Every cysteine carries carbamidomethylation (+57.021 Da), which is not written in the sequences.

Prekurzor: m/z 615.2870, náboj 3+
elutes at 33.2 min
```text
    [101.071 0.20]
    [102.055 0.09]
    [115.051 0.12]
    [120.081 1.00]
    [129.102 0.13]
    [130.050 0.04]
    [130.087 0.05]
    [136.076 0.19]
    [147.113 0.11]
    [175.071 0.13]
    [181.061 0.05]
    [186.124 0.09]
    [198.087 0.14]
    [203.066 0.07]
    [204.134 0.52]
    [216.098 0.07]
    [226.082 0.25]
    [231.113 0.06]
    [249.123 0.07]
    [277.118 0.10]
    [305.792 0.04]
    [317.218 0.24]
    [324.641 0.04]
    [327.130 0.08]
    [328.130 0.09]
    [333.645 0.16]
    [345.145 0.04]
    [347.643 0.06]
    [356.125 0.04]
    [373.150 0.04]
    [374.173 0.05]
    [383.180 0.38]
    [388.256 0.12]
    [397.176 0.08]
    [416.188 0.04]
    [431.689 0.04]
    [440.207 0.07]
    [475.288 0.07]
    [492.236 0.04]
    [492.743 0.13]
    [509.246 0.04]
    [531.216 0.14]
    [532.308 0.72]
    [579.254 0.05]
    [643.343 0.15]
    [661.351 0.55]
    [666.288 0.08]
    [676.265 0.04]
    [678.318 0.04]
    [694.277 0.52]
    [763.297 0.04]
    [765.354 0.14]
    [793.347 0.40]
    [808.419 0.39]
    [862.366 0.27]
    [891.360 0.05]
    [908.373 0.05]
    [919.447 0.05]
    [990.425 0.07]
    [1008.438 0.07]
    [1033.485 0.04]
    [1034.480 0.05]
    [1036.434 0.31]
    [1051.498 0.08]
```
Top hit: DSGRDYVS(fo)QFEGSALGK - 90%
Mods: formylation on S8 | Formula: C78H118N22O30 | Calculated mass: 1842.8384 Da | Precursor mass error: +0.4 ppm | Bonds covered: 14 of 16 | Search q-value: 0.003 | Protein match: Apolipoprotein A-I (APOA1, P02647) | Location: 48-64 | Order taken from the database: D1-S2, G3-R4
Ion assignments:
m/z 147.11: y1
m/z 204.13: y2
m/z 317.22: y3
m/z 388.26: y4
m/z 475.29: y5
m/z 532.31: y6
m/z 661.35: y7
m/z 808.42: y8
m/z 1051.50: y10
m/z 203.07: b2
m/z 416.19: b4
m/z 531.22: b5
m/z 694.28: b6
m/z 347.64: b6^2
m/z 793.35: b7
m/z 397.18: b7^2
m/z 908.37: b8
m/z 1036.43: b9
m/z 129.10: y1-H2O
m/z 130.09: y1-NH3
m/z 186.12: y2-H2O
m/z 643.34: y7-H2O
m/z 919.45: y9-NH3
m/z 1033.49: y10-H2O
m/z 1034.48: y10-NH3
m/z 676.27: b6-H2O
m/z 175.07: a2
m/z 666.29: a6
m/z 765.35: a7
m/z 1008.44: a9
m/z 198.09: internal GSA-H2O
m/z 216.10: internal GSA
m/z 249.12: internal FE-CO
m/z 277.12: internal FE
m/z 101.07: immonium Q
m/z 102.06: immonium E
m/z 120.08: immonium F
m/z 136.08: immonium Y

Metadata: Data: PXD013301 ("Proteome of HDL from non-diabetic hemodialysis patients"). The specimen is from Homo sapiens. Experimental condition: material: HDL from plasma; clinical group: healthy control (potential kidney donor). Protein digestion was performed with trypsin. Recorded on Q Exactive.